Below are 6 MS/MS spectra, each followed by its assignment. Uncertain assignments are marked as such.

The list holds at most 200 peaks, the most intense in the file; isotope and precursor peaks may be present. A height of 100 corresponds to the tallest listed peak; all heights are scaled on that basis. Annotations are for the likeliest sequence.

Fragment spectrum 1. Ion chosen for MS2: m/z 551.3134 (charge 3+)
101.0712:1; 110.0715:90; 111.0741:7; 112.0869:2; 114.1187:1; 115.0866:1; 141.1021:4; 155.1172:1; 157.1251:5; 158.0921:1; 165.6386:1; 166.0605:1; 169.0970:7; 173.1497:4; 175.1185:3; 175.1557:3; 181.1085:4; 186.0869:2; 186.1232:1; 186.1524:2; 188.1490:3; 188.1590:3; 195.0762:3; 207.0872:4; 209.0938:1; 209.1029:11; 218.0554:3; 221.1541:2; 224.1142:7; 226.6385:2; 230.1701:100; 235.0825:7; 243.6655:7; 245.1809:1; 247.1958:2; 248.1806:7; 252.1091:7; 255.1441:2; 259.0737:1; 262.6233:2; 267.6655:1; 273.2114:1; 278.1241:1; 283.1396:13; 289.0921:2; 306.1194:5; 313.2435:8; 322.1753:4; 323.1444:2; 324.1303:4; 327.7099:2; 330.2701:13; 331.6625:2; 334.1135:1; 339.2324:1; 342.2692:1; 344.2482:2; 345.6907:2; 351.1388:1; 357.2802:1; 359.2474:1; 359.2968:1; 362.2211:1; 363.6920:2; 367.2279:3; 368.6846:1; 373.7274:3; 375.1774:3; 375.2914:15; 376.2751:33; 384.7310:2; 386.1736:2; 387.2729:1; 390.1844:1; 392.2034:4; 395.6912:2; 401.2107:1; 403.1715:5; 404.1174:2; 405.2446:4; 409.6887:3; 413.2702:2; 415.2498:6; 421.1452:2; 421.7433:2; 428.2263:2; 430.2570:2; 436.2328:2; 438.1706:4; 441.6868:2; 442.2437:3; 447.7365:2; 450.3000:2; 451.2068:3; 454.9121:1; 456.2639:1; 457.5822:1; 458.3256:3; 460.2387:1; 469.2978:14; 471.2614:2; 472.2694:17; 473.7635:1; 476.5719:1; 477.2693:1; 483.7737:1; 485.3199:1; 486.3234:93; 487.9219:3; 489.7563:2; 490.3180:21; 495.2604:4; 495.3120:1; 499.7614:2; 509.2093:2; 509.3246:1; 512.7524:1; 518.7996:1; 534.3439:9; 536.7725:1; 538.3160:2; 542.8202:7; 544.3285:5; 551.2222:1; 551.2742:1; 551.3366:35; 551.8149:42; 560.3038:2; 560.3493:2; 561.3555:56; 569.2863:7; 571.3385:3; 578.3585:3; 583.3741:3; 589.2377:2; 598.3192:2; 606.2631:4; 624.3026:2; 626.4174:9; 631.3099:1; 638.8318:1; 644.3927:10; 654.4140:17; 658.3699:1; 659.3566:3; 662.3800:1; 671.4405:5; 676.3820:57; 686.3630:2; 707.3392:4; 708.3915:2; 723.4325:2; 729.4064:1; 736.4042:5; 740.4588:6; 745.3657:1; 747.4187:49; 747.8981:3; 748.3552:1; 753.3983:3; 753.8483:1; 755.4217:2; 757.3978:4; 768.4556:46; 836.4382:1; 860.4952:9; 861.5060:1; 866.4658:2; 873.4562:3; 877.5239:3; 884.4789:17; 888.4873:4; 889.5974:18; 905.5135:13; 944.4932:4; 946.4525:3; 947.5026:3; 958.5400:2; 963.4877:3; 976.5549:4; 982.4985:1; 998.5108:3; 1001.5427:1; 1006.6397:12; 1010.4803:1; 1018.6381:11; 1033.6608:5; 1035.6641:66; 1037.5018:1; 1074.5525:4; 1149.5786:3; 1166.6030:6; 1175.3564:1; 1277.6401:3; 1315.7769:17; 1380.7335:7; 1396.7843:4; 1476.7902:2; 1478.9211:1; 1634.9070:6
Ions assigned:
mz,ion
101.0712,imm. Q
110.0715,imm. H
111.0741,imm. H 13C
141.1021,internal PA-CO
158.0921,internal AN-CO
169.0970,internal PA
181.1085,internal HA-CO
186.0869,internal AN
209.1029,internal HA
224.1142,internal NH-CO
230.1701,whole tag
243.6655,b2^2
252.1091,internal NH
283.1396,internal PAN
323.1444,internal ANH
324.1303,internal HAD
327.7099,b4^2
330.2701,a1
359.2474,y1-NH3
376.2751,y1
384.7310,b5^2
438.1706,internal NHAD
458.3256,a2
469.2978,b2-NH3
486.3234,b2
490.3180,y2
499.7614,y7^2
544.3285,y3-NH3
561.3555,y3
583.3741,b3
606.2631,internal PANHAD
626.4174,a4
638.8318,b10^2
654.4140,b4
658.3699,y4-H2O
659.3566,y4-NH3
676.3820,y4
729.4064,y5-H2O
740.4588,a5
747.4187,y5
768.4556,b5
866.4658,y6-H2O
877.5239,a6
884.4789,y6
888.4873,b6-NH3
905.5135,b6
958.5400,b7-H2O
976.5549,b7
1074.5525,b8-NH3
1149.5786,y9-NH3
1166.6030,y9
1277.6401,y10-NH3
Top candidate: K[TMT6plex]QPANHADANK[TMT6plex], 0.70 / [TMT6plex]-KQPANHADANK[TMT6plex], 0.25

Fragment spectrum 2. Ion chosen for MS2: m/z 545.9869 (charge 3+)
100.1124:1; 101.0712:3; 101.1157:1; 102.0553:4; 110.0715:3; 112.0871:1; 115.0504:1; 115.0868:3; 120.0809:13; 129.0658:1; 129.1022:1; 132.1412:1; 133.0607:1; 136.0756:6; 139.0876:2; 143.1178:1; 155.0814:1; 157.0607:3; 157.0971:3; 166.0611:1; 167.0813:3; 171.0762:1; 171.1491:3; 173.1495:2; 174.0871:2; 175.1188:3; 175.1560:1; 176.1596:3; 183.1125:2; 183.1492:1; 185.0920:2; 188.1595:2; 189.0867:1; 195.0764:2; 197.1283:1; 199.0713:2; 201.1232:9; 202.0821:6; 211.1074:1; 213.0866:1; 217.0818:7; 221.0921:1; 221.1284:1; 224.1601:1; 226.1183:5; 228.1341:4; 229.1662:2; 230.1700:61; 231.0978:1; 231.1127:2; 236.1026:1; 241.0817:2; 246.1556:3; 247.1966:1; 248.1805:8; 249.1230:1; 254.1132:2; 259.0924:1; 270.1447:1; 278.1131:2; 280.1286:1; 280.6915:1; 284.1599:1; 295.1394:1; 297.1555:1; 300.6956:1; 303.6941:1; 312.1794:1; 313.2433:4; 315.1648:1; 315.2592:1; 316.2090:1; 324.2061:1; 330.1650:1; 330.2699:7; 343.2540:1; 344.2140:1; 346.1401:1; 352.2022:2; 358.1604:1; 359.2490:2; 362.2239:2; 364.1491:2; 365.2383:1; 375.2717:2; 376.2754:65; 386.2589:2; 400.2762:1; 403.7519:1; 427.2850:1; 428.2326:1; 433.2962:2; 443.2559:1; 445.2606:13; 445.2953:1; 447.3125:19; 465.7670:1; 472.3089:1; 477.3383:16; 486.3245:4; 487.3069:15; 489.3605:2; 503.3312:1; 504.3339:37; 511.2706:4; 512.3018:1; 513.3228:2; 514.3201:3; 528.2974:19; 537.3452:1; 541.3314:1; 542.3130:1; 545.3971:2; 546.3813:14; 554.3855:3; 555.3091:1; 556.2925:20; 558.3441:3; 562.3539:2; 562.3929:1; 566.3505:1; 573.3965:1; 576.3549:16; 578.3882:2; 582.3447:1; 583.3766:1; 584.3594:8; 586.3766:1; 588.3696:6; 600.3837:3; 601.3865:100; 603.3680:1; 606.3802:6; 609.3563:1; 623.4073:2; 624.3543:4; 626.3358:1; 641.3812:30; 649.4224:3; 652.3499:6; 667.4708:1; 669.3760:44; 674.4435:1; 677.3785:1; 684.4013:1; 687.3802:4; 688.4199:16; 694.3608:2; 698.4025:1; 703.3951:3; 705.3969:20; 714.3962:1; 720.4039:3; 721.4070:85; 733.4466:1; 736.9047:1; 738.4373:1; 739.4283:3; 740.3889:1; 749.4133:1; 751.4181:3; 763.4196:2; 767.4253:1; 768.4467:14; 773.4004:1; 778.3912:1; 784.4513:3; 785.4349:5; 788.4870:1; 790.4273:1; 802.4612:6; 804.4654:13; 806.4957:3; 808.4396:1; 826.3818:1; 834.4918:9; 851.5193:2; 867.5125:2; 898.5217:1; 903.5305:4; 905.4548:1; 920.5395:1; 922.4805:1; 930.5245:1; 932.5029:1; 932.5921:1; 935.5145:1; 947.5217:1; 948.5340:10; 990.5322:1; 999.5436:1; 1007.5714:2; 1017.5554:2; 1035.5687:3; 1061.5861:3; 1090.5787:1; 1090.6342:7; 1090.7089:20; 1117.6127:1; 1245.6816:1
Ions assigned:
mz,ion
101.0712,imm. Q
120.0809,imm. F
157.0971,internal SP-CO
167.0813,internal SP-H2O
174.0871,internal NS-CO
185.0920,internal SP
189.0867,internal TD-CO
199.0713,internal TD-H2O
202.0821,internal NS
217.0818,internal TD
221.1284,internal FT-CO
226.1183,internal PQ
228.1341,internal LN
230.1700,whole tag
231.1127,internal FT-H2O
249.1230,internal FT
297.1555,internal LNS-H2O
303.6941,b3^2
315.1648,internal LNS
330.1650,internal TDL
330.2699,a1
346.1401,internal FTD-H2O
352.2022,b4-H2O^2
359.2490,y1-NH3
364.1491,internal FTD
376.2754,y1
465.7670,b6-H2O^2
477.3383,a2
486.3245,y2-H2O
487.3069,y2-NH3
504.3339,y2
578.3882,a3
583.3766,y3-H2O
584.3594,y3-NH3
588.3696,b3-H2O
601.3865,y3
606.3802,b3
688.4199,y4
703.3951,b4-H2O
721.4070,b4
784.4513,y5-H2O
785.4349,y5-NH3
802.4612,y5
806.4957,a5
834.4918,b5
898.5217,y6-NH3
920.5395,a6
930.5245,b6-H2O
948.5340,b6
1007.5714,a7
1017.5554,b7-H2O
1035.5687,b7
Top candidate: [TMT6plex]-KFTDLNSPQK[TMT6plex], 0.70 / K[TMT6plex]FTDLNSPQK[TMT6plex], 0.30

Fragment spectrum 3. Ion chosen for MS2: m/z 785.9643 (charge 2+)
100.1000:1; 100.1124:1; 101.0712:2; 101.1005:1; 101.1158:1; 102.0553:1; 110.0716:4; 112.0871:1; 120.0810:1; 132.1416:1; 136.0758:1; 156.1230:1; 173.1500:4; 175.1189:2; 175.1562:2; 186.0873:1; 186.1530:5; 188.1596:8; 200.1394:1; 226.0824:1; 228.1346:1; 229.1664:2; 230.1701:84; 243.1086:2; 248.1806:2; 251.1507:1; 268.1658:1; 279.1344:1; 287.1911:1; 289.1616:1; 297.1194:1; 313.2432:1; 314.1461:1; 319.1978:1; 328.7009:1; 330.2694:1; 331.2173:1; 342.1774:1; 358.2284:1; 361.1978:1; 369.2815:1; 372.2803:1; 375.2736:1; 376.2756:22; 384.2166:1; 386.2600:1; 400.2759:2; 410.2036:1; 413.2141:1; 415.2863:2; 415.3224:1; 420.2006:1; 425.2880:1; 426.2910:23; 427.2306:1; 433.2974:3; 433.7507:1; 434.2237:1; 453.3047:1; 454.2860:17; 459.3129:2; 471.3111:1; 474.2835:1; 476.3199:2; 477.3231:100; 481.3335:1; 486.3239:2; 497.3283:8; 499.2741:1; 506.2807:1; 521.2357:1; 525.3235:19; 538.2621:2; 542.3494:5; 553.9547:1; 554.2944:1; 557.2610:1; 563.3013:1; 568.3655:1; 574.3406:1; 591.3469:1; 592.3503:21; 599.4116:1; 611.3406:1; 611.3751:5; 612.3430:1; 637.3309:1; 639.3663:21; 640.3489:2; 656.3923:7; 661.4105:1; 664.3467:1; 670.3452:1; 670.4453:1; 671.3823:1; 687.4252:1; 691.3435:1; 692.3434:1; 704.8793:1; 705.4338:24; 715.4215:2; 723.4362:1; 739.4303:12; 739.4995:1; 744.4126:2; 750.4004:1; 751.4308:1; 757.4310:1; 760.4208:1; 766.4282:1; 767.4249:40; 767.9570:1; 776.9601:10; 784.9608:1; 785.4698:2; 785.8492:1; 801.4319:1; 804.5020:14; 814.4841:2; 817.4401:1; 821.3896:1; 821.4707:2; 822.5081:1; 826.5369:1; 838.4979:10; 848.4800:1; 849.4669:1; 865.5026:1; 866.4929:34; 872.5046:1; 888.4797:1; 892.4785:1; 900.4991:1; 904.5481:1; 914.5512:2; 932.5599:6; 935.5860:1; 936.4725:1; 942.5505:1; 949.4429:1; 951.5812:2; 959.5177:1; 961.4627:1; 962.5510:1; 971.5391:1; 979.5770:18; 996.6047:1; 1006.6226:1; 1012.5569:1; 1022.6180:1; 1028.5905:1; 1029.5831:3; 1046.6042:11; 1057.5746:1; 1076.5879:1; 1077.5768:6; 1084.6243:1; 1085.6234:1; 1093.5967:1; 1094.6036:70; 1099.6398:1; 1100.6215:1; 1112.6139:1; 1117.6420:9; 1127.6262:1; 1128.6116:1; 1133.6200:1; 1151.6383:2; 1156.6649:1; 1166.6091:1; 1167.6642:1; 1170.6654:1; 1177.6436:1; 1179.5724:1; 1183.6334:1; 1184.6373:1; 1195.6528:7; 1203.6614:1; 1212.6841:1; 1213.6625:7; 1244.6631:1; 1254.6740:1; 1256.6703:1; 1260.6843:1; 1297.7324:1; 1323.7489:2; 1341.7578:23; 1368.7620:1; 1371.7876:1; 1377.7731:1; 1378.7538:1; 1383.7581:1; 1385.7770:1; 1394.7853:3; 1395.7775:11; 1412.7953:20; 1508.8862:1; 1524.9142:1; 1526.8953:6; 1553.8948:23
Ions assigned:
mz,ion
101.0712,imm. Q
186.0873,internal AN
200.1394,internal QV-CO
228.1346,internal QV
230.1701,whole tag
243.1086,internal NQ
314.1461,internal ANQ
342.1774,internal NQV
376.2756,y1
413.2141,internal ANQV
426.2910,a2
427.2306,internal IANQ
454.2860,b2
459.3129,y2-H2O
477.3231,y2
497.3283,a3
525.3235,b3
574.3406,y3-H2O
592.3503,y3
611.3751,a4
639.3663,b4
687.4252,y4-H2O
705.4338,y4
739.4303,a5
750.4004,b5-NH3
767.4249,b5
776.9601,precursor-H2O^2
804.5020,y5
838.4979,a6
848.4800,b6-H2O
849.4669,b6-NH3
866.4929,b6
914.5512,y6-H2O
932.5599,y6
951.5812,a7
962.5510,b7-NH3
979.5770,b7
1028.5905,y7-H2O
1029.5831,y7-NH3
1046.6042,y7
1076.5879,b8-H2O
1077.5768,b8-NH3
1094.6036,b8
1099.6398,y8-H2O
1100.6215,y8-NH3
1117.6420,y8
1167.6642,a9
1177.6436,b9-H2O
1195.6528,b9
Top candidate: [TMT6plex]-E[Dehydrated]IANQVLDTK[TMT6plex], 0.90
Bond coverage: 8 of 9

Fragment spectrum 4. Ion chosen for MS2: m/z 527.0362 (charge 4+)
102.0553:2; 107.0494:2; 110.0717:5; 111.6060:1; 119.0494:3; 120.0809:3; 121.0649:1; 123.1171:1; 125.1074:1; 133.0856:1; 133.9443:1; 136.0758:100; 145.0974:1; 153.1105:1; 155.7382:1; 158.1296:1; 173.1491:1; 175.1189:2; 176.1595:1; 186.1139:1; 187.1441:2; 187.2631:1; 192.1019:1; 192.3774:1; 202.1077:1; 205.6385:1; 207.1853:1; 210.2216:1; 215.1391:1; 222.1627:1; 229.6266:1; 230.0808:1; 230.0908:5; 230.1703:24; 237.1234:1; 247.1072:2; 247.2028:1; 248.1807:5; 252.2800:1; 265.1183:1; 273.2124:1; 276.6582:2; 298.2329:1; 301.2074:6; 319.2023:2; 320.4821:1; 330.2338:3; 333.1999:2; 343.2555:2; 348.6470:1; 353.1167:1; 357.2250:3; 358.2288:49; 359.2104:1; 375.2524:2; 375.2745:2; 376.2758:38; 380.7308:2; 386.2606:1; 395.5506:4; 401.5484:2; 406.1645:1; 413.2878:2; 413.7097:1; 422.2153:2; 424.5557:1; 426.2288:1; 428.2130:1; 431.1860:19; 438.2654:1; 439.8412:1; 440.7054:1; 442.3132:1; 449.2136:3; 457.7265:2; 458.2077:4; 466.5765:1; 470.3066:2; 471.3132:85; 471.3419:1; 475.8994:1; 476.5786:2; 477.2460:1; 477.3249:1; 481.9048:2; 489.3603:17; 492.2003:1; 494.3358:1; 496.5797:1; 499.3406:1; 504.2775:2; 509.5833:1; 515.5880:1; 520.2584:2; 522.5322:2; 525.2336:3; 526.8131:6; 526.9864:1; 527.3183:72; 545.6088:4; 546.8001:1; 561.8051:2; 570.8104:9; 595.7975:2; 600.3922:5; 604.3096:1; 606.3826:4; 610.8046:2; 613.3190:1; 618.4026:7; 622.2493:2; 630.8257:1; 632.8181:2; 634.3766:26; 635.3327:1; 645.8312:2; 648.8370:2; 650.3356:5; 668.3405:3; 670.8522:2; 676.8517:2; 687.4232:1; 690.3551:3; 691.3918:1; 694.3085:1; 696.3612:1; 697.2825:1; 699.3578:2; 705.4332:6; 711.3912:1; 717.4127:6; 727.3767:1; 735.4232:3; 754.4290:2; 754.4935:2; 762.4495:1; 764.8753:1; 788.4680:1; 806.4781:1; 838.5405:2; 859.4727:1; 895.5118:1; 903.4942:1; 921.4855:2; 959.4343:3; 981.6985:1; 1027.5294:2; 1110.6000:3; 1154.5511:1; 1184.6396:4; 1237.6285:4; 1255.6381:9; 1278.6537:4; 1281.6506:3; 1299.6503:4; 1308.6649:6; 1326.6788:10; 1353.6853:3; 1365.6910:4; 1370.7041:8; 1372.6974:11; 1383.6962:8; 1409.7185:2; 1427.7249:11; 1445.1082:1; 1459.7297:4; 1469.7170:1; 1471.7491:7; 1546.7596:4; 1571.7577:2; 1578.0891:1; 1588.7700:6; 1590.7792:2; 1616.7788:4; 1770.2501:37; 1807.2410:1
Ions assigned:
mz,ion
102.0553,imm. E
136.0758,imm. Y
230.1703,whole tag
237.1234,internal YT-CO
247.1072,internal YT-H2O
265.1183,internal YT
273.2124,a1
301.2074,b1
330.2338,a2
358.2288,b2
376.2758,y1
471.3132,b3
489.3603,y2
522.5322,precursor-H2O^4
600.3922,y3-H2O
606.3826,a4
618.4026,y3
634.3766,b4
650.3356,y9^2
676.8517,y10-H2O^2
687.4232,y4-H2O
705.4332,y4
717.4127,b5-H2O
727.3767,y11-H2O^2
735.4232,b5
788.4680,y5-H2O
806.4781,y5
903.4942,y6-NH3
959.4343,b7
1299.6503,b10
1353.6853,y10-NH3
1370.7041,y10
1469.7170,b12-H2O
1471.7491,y11
1588.7700,a13
1616.7788,b13
Top candidate: [TMT6plex]-AGIYTADLINTSEIK[TMT6plex] + a calcium ion in place of two protons (+37.947 Da) (site open), 0.90

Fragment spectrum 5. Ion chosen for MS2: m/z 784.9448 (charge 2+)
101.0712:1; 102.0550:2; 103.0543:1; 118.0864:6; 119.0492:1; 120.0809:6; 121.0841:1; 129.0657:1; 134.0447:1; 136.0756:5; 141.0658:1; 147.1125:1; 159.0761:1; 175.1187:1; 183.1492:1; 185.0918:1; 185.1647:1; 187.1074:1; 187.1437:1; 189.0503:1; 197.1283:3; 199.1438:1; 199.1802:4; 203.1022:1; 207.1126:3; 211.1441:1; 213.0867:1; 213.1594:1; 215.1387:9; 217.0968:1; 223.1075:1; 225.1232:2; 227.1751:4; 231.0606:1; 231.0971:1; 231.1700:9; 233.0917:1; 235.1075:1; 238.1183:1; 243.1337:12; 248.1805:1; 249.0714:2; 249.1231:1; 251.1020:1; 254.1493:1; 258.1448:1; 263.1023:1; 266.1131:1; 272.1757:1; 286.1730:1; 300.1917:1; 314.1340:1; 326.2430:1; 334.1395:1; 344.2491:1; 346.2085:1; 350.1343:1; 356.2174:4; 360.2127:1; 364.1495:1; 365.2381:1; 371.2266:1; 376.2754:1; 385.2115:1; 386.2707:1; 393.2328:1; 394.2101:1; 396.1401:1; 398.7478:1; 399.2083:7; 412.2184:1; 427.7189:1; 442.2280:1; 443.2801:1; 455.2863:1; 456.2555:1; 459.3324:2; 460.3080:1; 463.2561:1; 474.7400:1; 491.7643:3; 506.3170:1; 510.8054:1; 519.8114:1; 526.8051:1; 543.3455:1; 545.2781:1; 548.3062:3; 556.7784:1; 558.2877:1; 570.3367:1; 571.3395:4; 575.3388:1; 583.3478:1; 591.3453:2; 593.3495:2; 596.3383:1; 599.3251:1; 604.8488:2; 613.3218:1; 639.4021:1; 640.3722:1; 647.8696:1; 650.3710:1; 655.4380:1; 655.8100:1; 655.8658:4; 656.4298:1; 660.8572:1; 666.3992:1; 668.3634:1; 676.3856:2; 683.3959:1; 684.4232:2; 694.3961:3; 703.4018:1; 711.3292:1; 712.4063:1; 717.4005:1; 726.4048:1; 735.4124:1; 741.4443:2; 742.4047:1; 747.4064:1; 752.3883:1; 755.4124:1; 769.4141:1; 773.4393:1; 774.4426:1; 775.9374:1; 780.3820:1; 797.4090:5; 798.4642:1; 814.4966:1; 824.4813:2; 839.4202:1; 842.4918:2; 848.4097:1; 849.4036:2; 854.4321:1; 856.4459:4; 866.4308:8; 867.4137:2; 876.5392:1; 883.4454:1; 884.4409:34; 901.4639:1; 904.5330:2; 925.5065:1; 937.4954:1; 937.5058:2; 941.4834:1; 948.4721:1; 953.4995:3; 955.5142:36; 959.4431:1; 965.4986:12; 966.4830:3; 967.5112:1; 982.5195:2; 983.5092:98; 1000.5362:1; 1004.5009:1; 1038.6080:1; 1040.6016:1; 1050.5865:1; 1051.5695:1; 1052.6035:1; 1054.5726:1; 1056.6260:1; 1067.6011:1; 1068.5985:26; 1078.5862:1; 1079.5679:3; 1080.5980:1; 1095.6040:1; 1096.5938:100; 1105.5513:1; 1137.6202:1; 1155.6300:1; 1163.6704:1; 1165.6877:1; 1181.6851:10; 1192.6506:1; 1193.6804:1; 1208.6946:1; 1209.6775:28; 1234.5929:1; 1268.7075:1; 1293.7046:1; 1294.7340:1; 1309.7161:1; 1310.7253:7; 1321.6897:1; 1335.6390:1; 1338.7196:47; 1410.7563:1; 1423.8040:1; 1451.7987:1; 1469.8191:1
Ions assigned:
mz,ion
101.0712,internal GA-CO
102.0550,imm. E
118.0864,y1
129.0657,internal GA
187.1074,internal SV
199.1802,internal II-CO
213.1594,y2-H2O
215.1387,internal IE-CO
225.1232,internal IE-H2O
227.1751,internal II
231.1700,y2
243.1337,internal IE
300.1917,internal SVI
326.2430,internal VII
356.2174,internal IIE
360.2127,y3
386.2707,b1
399.2083,b6^2
455.2863,y4-H2O
596.3383,b10-H2O^2
640.3722,a5
660.8572,b11-H2O^2
668.3634,b5
717.4005,b12-H2O^2
726.4048,b12^2
769.4141,a6
775.9374,precursor-H2O^2
780.3820,b6-NH3
797.4090,b6
856.4459,a7
866.4308,b7-H2O
867.4137,b7-NH3
884.4409,b7
955.5142,a8
965.4986,b8-H2O
966.4830,b8-NH3
983.5092,b8
1068.5985,a9
1078.5862,b9-H2O
1079.5679,b9-NH3
1096.5938,b9
1181.6851,a10
1192.6506,b10-NH3
1209.6775,b10
1310.7253,a11
1321.6897,b11-NH3
1338.7196,b11
1423.8040,a12
1451.7987,b12
Top candidate: [TMT6plex]-RGD[Dehydrated]GAESVIIELV, 0.65 / [TMT6plex]-RGDGAE[Dehydrated]SVIIELV, 0.20

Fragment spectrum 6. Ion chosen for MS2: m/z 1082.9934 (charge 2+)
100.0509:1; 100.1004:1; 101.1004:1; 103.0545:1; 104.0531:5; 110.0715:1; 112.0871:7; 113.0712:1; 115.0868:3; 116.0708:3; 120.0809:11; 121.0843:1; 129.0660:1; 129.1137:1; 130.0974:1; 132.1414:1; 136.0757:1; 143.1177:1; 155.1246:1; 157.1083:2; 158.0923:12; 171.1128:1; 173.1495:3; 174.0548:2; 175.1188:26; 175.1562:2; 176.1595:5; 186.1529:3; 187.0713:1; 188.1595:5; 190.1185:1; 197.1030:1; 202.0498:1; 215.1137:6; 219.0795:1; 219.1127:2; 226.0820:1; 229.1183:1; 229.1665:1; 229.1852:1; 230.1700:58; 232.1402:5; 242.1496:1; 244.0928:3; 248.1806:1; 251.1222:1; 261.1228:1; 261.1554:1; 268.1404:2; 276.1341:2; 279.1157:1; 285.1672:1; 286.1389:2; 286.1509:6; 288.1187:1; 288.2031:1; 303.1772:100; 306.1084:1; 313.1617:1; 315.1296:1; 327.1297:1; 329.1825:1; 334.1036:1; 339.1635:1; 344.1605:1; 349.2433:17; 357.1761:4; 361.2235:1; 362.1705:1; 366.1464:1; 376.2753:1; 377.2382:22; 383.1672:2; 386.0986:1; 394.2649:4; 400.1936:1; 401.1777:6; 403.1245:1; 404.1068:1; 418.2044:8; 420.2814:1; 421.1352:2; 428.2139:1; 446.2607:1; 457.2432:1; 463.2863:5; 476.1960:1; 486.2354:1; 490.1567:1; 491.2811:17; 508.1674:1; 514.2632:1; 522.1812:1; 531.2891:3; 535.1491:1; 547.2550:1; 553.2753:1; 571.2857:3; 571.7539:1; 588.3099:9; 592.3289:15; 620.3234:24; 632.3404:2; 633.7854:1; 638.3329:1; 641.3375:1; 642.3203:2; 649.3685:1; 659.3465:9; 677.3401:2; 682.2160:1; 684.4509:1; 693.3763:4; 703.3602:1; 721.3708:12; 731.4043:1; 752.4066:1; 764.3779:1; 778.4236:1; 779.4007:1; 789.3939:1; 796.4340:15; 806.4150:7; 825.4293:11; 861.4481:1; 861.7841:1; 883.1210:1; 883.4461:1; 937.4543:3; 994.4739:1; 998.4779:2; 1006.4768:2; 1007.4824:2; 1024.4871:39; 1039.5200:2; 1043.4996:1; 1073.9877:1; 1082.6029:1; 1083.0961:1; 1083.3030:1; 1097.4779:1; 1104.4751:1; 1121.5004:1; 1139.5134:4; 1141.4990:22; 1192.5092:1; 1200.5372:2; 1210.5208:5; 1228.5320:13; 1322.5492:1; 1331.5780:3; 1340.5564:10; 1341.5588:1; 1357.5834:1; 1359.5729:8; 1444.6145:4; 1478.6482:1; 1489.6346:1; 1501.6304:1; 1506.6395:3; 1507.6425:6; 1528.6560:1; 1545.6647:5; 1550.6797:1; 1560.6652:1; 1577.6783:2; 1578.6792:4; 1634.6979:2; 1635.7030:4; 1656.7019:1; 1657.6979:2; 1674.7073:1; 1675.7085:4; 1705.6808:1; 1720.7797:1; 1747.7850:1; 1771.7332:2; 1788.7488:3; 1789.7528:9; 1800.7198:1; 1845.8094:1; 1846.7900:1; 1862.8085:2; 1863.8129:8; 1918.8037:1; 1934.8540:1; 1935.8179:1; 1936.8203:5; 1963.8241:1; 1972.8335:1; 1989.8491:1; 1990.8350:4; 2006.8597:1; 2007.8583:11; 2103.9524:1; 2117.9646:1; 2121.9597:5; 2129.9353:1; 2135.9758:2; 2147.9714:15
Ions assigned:
mz,ion
104.0531,imm. M
112.0871,imm. R-NH3
120.0809,imm. F
121.0843,imm. F 13C
129.0660,internal AG
129.1137,imm. R
143.1177,internal GL-CO
157.1083,y1-H2O
158.0923,y1-NH3
171.1128,internal GL
175.1188,y1
187.0713,internal DA
215.1137,y2-NH3
219.0795,internal SM
219.1127,internal FA
226.0820,internal NE-H2O
229.1183,internal LD
230.1700,whole tag
232.1402,y2
242.1496,internal AGL
244.0928,internal NE
251.1222,internal MF-CO
276.1341,internal FAG
279.1157,internal MF
285.1672,y3-H2O
286.1389,internal GLD
286.1509,y3-NH3
303.1772,y3
306.1084,internal SW[Dioxidation]
334.1036,internal W[Dioxidation]D
349.2433,a1
357.1761,internal AGLD
366.1464,internal SMF
377.2382,b1
400.1936,y4-H2O
401.1777,y4-NH3
403.1245,internal SW[Dioxidation]D-H2O
418.2044,y4
421.1352,internal SW[Dioxidation]D
463.2863,a2
491.2811,b2
508.1674,internal SW[Dioxidation]DS
514.2632,y5-NH3
522.1812,internal TSW[Dioxidation]D
531.2891,y5
571.2857,y6-NH3
588.3099,y6
592.3289,a3
620.3234,b3
641.3375,y7-H2O
642.3203,y7-NH3
659.3465,y7
693.3763,a4
703.3602,b4-H2O
721.3708,b4
789.3939,y8-NH3
806.4150,y8
937.4543,y9
1006.4768,y10-H2O
1007.4824,y10-H2O 13C
1024.4871,y10
1073.9877,precursor-H2O^2
1121.5004,y11-H2O
1139.5134,y11
1141.4990,b7
1200.5372,a8
1210.5208,b8-H2O
1228.5320,b8
1331.5780,a9
1340.5564,y12-NH3
1341.5588,y12-NH3 13C
1357.5834,y12
1359.5729,b9
1444.6145,y13
1478.6482,a10
1506.6395,b10
1545.6647,y14
1577.6783,b11
1634.6979,b12
1656.7019,y15-H2O
1674.7073,y15
1747.7850,b13
1771.7332,y16-NH3
1788.7488,y16
1862.8085,b14
Top candidate: [TMT6plex]-FNETSW[Dioxidation]DSMFAGLDAGR, 0.90
Bond coverage: 16 of 16

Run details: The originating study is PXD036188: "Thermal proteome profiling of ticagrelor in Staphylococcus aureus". Organism of origin: Staphylococcus aureus. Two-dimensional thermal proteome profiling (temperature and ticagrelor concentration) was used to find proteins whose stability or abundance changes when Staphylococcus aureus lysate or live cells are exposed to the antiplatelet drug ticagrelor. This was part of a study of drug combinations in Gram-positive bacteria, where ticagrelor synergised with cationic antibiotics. Cells or lysate treated with ticagrelor doses, heated across a temperature range; soluble protein collected, processed by modified SP3, trypsin-digested, TMT-labelled, analysed by shotgun LC-MS/MS on a Q Exactive Orbitrap. The protease used was trypsin. Which instrument? Q Exactive.